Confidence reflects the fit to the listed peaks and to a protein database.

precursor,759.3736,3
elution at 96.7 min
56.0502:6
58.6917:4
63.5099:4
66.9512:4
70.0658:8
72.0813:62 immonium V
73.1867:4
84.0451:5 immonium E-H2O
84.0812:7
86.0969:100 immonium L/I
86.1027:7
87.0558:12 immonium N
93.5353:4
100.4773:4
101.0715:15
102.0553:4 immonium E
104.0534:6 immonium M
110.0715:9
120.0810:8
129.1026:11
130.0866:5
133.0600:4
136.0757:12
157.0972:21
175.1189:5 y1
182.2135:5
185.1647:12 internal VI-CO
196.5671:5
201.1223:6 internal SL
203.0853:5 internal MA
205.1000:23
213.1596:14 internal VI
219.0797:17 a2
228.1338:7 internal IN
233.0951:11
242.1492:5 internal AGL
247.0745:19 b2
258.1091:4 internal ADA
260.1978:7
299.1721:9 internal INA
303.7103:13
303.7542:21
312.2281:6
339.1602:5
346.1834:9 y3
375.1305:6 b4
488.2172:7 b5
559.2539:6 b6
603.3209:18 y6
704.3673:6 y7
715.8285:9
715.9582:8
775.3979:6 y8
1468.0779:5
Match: DMAGLAMEVINAVADATGSLGNR
Probability: 0.90
PTMs: none | Share of listed intensity explained: 58% | Bond coverage: 9 of 22 | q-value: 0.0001 | Observed mass: 2275.099 Da | Residues whose order the peaks leave open: D1-M2, A3-G4, M7-D15, G18-L20, G21-N22

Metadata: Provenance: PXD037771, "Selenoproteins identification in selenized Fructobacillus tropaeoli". The sample was sourced from Fructobacillus tropaeoli. Conditions of this sample: strain: CRL 2034; material: cell-free extract; medium: MRSf; time: 24 h growth; extract: size-exclusion chromatography selenium peak fraction, trypsin digest. Peptides were generated by digestion with trypsin. Precursors were fragmented using HCD; instrument: Q Exactive HF.